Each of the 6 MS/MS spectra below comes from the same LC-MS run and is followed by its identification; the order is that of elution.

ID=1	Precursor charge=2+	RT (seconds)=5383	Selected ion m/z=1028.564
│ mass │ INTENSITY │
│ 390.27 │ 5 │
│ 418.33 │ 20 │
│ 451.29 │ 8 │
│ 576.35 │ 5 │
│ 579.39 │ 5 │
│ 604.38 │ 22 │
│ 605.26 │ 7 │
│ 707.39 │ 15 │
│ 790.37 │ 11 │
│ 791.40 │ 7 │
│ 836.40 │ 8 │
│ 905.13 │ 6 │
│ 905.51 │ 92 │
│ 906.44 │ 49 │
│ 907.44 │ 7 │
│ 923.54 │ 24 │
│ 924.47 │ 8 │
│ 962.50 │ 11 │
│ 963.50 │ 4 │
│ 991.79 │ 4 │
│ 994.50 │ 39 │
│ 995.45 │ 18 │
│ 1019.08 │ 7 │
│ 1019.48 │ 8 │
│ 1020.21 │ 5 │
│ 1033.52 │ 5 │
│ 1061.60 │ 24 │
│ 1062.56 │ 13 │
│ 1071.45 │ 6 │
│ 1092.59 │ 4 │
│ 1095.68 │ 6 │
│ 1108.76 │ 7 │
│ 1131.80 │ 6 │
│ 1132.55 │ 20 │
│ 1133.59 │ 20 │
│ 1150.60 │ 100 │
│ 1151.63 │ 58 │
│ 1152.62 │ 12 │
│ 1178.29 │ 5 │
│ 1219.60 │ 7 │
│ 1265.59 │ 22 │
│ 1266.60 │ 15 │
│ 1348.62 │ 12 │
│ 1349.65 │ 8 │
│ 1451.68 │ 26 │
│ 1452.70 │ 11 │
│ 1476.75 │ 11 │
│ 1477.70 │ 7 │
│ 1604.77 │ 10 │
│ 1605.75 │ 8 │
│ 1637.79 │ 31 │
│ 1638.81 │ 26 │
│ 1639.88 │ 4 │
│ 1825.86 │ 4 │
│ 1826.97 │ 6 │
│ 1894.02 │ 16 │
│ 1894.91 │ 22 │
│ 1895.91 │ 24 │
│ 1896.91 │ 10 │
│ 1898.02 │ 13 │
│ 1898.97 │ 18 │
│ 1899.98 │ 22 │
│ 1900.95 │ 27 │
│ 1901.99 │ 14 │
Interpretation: (tmtpro)-LWWDGVASEQQK(tmtpro) picked at isotope +1
ID confidence: 99%
Precursor neutral mass: 2055.113 Da (M+1 peak) | Residues the ladder does not order: none
Peak labels:
ion	m/z
a1	390.27
b1	418.33
y1	451.29
a2	576.35
y2	579.39
b2	604.38
b2 13C	605.26
y3	707.39
b3	790.37
b3 13C	791.40
y4	836.40
b4	905.51
b4 13C	906.44
y5	923.54
y5 13C	924.47
b5	962.50
b5 13C	963.50
y6	994.50
y6 13C	995.45
precursor-H2O^2	1019.08
a6	1033.52
b6	1061.60
b6 13C	1062.56
b7	1132.55
y8	1150.60
y8 13C	1151.63
b8	1219.60
y9	1265.59
y9 13C	1266.60
b9	1348.62
b9 13C	1349.65
y10	1451.68
y10 13C	1452.70
b10	1476.75
b10 13C	1477.70
b11	1604.77
b11 13C	1605.75
y11	1637.79
y11 13C	1638.81

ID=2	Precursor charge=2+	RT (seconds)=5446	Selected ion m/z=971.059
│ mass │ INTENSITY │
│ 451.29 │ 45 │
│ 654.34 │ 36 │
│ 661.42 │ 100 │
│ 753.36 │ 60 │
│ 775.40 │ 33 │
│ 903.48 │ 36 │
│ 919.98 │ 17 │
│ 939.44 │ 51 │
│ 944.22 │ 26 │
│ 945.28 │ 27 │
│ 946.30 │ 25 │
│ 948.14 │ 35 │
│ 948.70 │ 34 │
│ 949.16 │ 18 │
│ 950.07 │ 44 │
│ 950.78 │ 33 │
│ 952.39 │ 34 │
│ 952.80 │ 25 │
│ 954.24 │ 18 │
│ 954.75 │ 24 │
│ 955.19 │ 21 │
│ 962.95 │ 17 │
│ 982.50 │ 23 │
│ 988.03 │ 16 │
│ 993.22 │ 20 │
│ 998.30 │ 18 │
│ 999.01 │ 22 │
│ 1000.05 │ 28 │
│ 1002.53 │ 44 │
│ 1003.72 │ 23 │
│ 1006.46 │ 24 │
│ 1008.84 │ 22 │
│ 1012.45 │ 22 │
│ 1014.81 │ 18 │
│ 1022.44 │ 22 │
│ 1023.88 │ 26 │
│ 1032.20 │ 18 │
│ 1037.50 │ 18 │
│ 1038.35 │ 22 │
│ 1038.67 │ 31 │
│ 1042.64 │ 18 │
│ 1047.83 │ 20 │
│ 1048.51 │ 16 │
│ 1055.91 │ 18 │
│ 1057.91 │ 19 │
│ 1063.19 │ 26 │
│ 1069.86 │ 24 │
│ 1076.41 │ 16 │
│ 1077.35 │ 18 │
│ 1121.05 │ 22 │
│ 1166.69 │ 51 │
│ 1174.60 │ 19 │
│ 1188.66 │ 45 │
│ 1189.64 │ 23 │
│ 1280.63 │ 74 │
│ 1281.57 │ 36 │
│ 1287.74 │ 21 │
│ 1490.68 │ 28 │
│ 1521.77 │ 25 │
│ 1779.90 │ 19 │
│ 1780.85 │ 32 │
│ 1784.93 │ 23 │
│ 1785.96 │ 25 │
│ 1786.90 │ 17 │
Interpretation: (tmtpro)-N(deam)AYVWVQNPLK(tmtpro)
ID confidence: 98%
Precursor neutral mass: 1940.103 Da | Residues the ladder does not order: A2-Y3, P9-L10
Peak labels:
ion	m/z
y1	451.29
b3	654.34
y3	661.42
b4	753.36
y4	775.40
y5	903.48
b5	939.44
y6	1002.53
y6 13C	1003.72
b7	1166.69
y7	1188.66
y7 13C	1189.64
b8	1280.63
b8 13C	1281.57
y8	1287.74
b10	1490.68
y10	1521.77

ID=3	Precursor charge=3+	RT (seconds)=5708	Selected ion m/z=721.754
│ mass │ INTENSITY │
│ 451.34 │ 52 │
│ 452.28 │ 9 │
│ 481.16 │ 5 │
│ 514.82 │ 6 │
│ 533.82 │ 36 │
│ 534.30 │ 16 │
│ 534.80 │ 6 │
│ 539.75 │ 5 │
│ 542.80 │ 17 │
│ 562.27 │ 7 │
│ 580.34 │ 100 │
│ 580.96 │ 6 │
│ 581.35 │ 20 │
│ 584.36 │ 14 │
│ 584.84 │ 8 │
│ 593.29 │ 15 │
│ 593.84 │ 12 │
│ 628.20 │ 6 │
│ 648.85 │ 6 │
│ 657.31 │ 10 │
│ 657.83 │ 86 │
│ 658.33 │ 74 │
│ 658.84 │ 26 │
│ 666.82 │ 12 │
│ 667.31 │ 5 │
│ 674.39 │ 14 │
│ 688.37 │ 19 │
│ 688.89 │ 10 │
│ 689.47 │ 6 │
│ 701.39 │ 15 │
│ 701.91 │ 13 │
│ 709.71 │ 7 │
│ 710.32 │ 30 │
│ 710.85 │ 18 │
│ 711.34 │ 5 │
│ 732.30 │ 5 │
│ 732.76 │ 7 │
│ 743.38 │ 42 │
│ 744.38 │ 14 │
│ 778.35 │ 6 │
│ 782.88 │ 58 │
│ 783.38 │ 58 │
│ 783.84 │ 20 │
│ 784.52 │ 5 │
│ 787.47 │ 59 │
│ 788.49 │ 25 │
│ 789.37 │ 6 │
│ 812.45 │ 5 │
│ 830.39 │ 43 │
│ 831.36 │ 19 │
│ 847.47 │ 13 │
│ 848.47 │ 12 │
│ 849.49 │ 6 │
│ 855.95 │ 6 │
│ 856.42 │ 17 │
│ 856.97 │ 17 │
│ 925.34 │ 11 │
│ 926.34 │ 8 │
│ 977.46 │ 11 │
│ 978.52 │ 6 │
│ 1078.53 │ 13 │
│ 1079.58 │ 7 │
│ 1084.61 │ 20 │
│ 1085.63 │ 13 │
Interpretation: (tmtpro)-GAIQIPTVTFSYEK(tmtpro) picked at isotope +1
ID confidence: 99%
Precursor neutral mass: 2162.240 Da (M+1 peak) | Residues the ladder does not order: G1-Q4, P6-V8
Peak labels:
ion	m/z
y1	451.34
y1 13C	452.28
b8-H2O^2	533.82
y6^2	539.75
b8^2	542.80
y2-H2O	562.27
y2	580.34
b9-H2O^2	584.36
b9^2	593.29
b4-NH3	657.31
b10-H2O^2	657.83
b10^2	666.82
b4	674.39
y9^2	688.37
b11-H2O^2	701.39
b11^2	710.32
y3	743.38
y3 13C	744.38
b12-H2O^2	782.88
b5	787.47
b5 13C	788.49
y4-H2O	812.45
y4	830.39
y4 13C	831.36
b13-H2O^2	847.47
b13^2 or y12-H2O^2	856.42
y5	977.46
y5 13C	978.52
y6	1078.53
y6 13C	1079.58
b8	1084.61
b8 13C	1085.63

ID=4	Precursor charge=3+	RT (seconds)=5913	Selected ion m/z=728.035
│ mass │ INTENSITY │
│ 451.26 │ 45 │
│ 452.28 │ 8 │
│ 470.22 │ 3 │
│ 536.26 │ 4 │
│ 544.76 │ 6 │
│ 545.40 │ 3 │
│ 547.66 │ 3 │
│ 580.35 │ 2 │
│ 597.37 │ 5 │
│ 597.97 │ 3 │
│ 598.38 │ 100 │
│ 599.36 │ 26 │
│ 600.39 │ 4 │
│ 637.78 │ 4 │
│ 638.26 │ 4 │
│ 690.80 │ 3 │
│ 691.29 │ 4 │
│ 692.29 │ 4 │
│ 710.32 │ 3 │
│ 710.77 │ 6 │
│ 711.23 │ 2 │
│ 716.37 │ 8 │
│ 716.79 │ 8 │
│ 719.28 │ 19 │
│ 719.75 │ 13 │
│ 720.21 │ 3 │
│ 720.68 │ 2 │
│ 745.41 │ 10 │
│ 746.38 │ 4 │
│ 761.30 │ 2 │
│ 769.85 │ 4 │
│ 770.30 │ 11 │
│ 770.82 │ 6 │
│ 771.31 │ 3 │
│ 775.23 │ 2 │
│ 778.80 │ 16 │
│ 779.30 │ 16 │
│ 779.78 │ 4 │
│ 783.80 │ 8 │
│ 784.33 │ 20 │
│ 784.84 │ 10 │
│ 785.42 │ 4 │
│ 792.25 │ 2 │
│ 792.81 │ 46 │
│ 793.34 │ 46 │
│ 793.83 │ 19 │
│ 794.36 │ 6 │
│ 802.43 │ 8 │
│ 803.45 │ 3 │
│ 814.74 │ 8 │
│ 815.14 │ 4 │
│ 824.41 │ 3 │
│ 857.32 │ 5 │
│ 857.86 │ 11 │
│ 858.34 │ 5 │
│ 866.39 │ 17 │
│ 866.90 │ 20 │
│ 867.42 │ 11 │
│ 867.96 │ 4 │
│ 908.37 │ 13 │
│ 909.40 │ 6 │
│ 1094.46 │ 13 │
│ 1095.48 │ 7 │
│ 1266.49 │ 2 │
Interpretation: (tmtpro)-SWNTDWGDNGFFK(tmtpro)
ID confidence: 99%
Precursor neutral mass: 2181.083 Da | Residues the ladder does not order: S1-T4, G7-D8
Peak labels:
ion	m/z
y1	451.26
y1 13C	452.28
y7^2	544.76
y2-H2O	580.35
y2	598.38
y2 13C	599.36
y8^2	637.78
b9^2	690.80
b10-H2O^2	710.32
b10^2	719.28
y3	745.41
y3 13C	746.38
b11-H2O^2	783.80
b11^2	792.81
b4	793.34
y4	802.43
y4 13C	803.45
b12-H2O^2 or b12-NH3^2	857.86
b12^2	866.39
b5	908.37
b5 13C	909.40
b6	1094.46
b6 13C	1095.48
b8	1266.49

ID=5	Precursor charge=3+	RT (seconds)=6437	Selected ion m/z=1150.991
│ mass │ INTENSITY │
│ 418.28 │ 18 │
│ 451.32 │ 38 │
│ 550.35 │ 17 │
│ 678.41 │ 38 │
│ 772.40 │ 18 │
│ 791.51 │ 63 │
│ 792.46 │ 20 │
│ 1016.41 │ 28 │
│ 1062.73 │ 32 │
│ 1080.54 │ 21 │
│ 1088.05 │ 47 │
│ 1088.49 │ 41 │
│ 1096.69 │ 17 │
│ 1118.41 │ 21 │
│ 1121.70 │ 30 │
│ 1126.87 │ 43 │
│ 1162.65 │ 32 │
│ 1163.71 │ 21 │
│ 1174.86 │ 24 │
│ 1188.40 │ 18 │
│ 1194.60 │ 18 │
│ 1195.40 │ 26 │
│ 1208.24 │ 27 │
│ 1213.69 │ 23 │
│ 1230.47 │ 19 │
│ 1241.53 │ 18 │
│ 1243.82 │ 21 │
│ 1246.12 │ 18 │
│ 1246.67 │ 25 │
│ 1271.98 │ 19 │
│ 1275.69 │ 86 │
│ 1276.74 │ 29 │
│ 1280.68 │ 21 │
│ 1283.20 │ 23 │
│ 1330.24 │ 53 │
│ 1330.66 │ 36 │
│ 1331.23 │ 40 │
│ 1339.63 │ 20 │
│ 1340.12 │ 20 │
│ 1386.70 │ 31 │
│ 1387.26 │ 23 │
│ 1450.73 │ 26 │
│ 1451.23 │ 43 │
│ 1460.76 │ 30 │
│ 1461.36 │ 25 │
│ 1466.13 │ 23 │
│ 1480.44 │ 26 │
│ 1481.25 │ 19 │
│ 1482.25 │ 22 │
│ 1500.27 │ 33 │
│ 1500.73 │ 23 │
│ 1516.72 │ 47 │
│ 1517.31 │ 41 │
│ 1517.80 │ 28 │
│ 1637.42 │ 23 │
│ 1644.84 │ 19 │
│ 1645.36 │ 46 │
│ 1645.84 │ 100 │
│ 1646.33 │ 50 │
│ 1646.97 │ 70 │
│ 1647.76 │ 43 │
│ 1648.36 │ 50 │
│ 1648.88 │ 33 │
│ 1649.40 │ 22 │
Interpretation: (tmtpro)-IIIQNFEIPTTANRDEEVTAVLQVK(tmtpro) picked at isotope +1
ID confidence: 98%
Precursor neutral mass: 3449.951 Da (M+1 peak) | Residues the ladder does not order: I3-Q4, F6-E7, P9-A12, N13-E16, E17-V18, T19-A20
Peak labels:
ion	m/z
b1	418.28
y1	451.32
y2	550.35
y3	678.41
b4	772.40
y4	791.51
y4 13C	792.46
y7	1062.73
b16^2	1080.54
y17^2	1088.05
b7	1162.65
b7 13C	1163.71
b18^2	1194.60
b8	1275.69
b8 13C	1276.74
b20^2	1280.68
y20^2	1283.20
b21^2	1330.24
y21^2	1339.63
b22^2	1386.70
b23^2	1451.23
y23^2	1460.76
b24^2	1500.27
y24^2	1516.72
b12	1645.84

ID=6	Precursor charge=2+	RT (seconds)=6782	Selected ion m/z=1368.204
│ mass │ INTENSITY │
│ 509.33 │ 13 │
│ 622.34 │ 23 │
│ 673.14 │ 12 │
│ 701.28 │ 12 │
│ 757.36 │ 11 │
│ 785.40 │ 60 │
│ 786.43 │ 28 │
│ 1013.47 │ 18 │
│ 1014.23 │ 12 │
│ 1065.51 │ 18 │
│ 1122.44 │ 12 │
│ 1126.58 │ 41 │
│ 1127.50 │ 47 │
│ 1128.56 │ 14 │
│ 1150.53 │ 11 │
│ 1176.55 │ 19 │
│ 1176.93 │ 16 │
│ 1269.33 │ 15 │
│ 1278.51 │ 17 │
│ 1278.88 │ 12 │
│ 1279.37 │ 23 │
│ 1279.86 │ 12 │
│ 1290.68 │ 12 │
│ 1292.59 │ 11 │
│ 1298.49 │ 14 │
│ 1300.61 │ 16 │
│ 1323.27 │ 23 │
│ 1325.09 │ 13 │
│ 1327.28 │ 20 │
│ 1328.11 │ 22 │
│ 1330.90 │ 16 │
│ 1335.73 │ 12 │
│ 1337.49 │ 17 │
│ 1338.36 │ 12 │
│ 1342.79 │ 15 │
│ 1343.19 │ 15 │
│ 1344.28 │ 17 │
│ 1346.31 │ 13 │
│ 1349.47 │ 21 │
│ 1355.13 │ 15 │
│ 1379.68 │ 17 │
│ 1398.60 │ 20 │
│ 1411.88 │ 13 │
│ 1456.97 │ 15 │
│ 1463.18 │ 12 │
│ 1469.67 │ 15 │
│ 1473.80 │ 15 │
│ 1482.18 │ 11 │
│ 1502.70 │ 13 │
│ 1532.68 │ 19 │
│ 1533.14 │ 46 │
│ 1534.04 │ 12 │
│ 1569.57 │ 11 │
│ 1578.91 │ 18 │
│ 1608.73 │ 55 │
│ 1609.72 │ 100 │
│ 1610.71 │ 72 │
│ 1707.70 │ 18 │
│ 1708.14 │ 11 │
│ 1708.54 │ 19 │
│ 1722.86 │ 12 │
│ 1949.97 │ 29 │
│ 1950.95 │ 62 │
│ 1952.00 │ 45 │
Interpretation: (tmtpro)-GFIYPMLPGGPGGPGSEDVAVWAR picked at isotope +1
ID confidence: 90%
Precursor neutral mass: 2734.393 Da (M+1 peak) | Residues the ladder does not order: G1-F2, P5-M6, P8-P11, G12-D18, V19-R24
Peak labels:
ion	m/z
b2	509.33
b3	622.34
y6	701.28
a4	757.36
b4	785.40
b4 13C	786.43
b6	1013.47
b7	1126.58
y13	1300.61
b12-H2O	1473.80
y17	1608.73
y20	1949.97

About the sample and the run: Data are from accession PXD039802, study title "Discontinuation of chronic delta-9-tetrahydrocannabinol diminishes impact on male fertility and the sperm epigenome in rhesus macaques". Origin (species): Macaca mulatta. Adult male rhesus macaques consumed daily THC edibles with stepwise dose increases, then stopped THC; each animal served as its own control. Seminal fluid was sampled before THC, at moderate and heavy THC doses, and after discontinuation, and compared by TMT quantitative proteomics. Seminal fluid proteins digested on S-Trap micro with trypsin, labelled with TMTpro 18-plex in two plexes with pooled references; 2D reversed-phase fractionation (20 fractions), 140-min LC, Orbitrap Fusion SPS-MS3. For digestion, trypsin was used. MS/MS acquired on Orbitrap Fusion. Fragments were measured at unit resolution, so match them within 0.5 m/z.